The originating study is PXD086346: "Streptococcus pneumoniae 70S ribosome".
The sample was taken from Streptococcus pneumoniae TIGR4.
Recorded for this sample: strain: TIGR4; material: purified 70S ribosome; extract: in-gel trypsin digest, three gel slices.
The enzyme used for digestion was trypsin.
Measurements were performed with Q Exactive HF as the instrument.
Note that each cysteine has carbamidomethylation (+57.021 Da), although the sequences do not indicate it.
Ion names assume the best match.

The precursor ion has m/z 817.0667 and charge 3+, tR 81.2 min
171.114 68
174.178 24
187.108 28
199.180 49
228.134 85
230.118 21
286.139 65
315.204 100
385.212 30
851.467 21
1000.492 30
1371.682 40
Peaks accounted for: y3+ = 315.20 | y12+ = 1371.68 | b2+ = 171.11 | b3+ = 228.13 | GLD internal = 286.14 | VGLD internal = 385.21
First choice: AVGLDVYTQMLEEANKEQDPAK (prob. 0.60)
Precursor neutral mass: 2448.178 Da